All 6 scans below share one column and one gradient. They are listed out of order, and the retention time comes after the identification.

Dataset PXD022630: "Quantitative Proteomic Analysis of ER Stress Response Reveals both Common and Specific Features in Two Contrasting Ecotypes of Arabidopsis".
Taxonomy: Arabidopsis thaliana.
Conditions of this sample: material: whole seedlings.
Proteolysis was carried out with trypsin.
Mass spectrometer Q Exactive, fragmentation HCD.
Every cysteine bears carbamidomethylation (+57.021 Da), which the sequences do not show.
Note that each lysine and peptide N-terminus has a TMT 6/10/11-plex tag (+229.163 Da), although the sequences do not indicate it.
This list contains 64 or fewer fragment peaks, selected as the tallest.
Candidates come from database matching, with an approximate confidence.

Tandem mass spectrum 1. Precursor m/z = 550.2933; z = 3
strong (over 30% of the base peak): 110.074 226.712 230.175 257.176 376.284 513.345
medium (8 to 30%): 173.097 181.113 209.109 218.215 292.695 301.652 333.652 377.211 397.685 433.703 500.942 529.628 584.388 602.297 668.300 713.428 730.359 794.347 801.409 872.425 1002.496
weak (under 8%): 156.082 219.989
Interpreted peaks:
ion	m/z
y1	376.284
y2	513.345
y2^2	257.176
y3	584.388
y3^2	292.695
y4	713.428
b1	377.211
b4	794.347
b3-64	602.297
b4-64	730.359
b6-64	872.425
internal-AH-28	181.113
internal-AH	209.109
H immonium	110.074
tag ion	230.175
Possible identities:
* M[Oxidation]CEQAAEAHK | high
Recorded at 5.5 min

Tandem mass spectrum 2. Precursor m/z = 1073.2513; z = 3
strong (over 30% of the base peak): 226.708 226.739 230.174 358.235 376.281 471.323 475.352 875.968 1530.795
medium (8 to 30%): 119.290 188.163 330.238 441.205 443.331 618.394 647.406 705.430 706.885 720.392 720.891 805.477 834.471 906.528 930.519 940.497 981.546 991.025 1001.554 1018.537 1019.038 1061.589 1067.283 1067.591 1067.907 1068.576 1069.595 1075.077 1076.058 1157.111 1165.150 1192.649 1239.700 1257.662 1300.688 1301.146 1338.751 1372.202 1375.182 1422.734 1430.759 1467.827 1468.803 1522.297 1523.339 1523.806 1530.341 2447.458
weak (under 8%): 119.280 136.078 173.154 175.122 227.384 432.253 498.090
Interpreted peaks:
ion	m/z
y1	376.281
y2	475.352
y4	647.406
y6	805.477
y7	906.528
y8	1069.595
y10	1239.700
y12	1467.827
y21^2	1192.649
y23^2	1300.688
y25^2	1430.759
b1	358.235
b2	471.323
b3	618.394
b4	705.430
b5	834.471
b6	981.546
b7	1068.576
b11^2	720.392
b14^2	875.968
b15^2	940.497
b17^2	1018.537
b18^2	1075.077
b24^2	1372.202
b11-17	1422.734
a1	330.238
a2	443.331
internal-PVDE	441.205
Y immonium	136.078
tag ion	230.174
b17^2 M+1	1019.038
Possible identities:
* QIFSEFSGGTRPVDEVGLYTGTGDVK | very high
Recorded at 36.6 min

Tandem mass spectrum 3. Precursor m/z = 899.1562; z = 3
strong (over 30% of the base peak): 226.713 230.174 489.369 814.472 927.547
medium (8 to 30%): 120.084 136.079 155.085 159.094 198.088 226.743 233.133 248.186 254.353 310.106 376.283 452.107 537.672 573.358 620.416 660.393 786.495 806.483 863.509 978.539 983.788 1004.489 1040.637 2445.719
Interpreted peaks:
ion	m/z
y1	376.283
y2	489.369
y3	620.416
y4	806.483
y5	863.509
y6	978.539
b3	573.358
b4	660.393
b6	814.472
b7	927.547
b8	1040.637
internal-PG	155.085
Y immonium	136.079
W immonium	159.094
tag ion	230.174
Possible identities:
* LTESPGLINSSPYEDGWMIK | very high
Recorded at 42.8 min

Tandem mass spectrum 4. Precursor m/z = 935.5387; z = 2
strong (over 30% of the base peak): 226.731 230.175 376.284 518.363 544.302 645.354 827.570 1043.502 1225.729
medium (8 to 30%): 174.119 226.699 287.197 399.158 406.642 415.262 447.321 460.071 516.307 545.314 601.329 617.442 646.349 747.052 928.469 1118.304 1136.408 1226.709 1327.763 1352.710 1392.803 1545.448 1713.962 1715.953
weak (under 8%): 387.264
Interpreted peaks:
ion	m/z
y1	376.284
y2	447.321
y3	518.363
y4	617.442
y6	827.570
y10	1225.729
b1	287.197
b2	415.262
b3	544.302
b4	645.354
b7	928.469
b8	1043.502
b11	1352.710
a2	387.264
a3	516.307
internal-PGED	399.158
tag ion	230.175
b3 M+1	545.314
b4 M+1	646.349
Possible identities:
* GQETPGEDPIVAAK | very high
Recorded at 18.9 min

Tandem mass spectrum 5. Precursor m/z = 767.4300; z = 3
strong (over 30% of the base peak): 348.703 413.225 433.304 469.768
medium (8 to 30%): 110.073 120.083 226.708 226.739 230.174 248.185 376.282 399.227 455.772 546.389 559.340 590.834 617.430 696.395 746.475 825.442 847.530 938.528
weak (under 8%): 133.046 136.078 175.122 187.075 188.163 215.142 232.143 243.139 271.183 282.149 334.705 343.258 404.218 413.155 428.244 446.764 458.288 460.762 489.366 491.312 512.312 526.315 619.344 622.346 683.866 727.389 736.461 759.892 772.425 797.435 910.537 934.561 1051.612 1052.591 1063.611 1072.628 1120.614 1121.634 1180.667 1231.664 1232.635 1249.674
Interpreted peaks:
ion	m/z
y1	376.282
y2	433.304
y3	546.389
y4	617.430
y5	746.475
y6	847.530
y7	934.561
y8	1063.611
y9	1120.614
y10	1249.674
b1	343.258
b3	559.340
b4	696.395
b4^2	348.703
b5	825.442
b5^2	413.225
b6	938.528
b6^2	469.768
b7	1051.612
b7^2	526.315
b8	1180.667
b8^2	590.834
b9^2	619.344
b10^2	683.866
b11^2	727.389
y10-18	1231.664
y10-17	1232.635
b5-18^2	404.218
b6-18^2	460.762
a6	910.537
internal-EG	187.075
internal-EL-28	215.142
internal-EL	243.139
H immonium	110.073
tag ion	230.174
y9 M+1	1121.634
Possible identities:
* ITDHELIEGESTEALGK | very high
Recorded at 25.4 min

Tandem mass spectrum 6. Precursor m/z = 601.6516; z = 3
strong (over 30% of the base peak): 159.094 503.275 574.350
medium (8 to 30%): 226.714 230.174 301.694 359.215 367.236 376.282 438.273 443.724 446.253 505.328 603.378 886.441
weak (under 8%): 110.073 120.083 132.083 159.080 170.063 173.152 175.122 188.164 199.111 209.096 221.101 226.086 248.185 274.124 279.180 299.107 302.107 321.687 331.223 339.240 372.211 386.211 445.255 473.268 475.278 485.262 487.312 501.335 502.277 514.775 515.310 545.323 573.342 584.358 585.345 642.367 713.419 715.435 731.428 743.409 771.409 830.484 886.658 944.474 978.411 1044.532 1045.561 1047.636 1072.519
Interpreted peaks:
ion	m/z
y1	376.282
y2	505.328
y3^2	301.694
y4	731.428
b1	367.236
b2	438.273
b3	585.345
b4	642.367
b4^2	321.687
b5	771.409
b5^2	386.211
b6	886.441
b6^2	443.724
b7	1072.519
y2-18	487.312
y4-18	713.419
a1	339.240
a5	743.409
a7	1044.532
internal-GED	302.107
H immonium	110.073
F immonium	120.083
W immonium	159.094
tag ion	230.174
Possible identities:
* HAFGEDWEPEK | very high
Recorded at 18.8 min